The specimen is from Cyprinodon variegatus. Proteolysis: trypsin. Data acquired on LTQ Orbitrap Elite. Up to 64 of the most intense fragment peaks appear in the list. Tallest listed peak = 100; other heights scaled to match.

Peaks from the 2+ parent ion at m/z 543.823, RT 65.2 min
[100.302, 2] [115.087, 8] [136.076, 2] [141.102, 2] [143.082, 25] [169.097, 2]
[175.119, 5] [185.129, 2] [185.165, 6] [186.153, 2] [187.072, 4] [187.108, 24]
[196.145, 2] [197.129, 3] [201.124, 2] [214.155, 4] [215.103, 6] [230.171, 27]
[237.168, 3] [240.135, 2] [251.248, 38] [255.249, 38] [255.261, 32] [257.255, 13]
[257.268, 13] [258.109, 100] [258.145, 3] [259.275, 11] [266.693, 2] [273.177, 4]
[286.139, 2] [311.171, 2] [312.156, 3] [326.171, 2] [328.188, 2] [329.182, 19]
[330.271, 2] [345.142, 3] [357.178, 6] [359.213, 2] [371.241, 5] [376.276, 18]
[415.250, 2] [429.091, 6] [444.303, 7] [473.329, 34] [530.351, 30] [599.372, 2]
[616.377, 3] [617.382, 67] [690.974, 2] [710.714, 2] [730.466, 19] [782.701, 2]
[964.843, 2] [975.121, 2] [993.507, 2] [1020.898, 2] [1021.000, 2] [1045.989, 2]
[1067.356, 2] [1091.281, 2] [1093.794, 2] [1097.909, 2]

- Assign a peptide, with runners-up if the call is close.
  AADVISGPK[TMT6plex]
Estimated confidence: near certain, 99%

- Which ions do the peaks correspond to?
  m/z 115.087: a2
m/z 143.082: b2
m/z 187.072: int AD
m/z 187.108: int DV-CO
m/z 201.124: int IS
m/z 215.103: int DV
m/z 230.171: cleaved tag
m/z 240.135: int ISG-H2O
m/z 258.109: b3
m/z 258.145: int ISG
m/z 286.139: int ADV
m/z 328.188: int DVI
m/z 329.182: a4
m/z 357.178: b4
m/z 376.276: y1
m/z 473.329: y2
m/z 530.351: y3
m/z 599.372: y4-H2O
m/z 617.382: y4
m/z 730.466: y5

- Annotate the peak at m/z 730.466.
  Assignment for m/z 730.466: y5, i.e. the last 5 residues (ISGPK), charge 1+.

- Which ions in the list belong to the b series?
  b2, b3 and b4.

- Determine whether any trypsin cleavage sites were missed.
  The peptide contains none.

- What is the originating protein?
  Multifunctional fusion protein (A0A3Q2EDG7), residues 124 to 132 (shared; other genes: 1).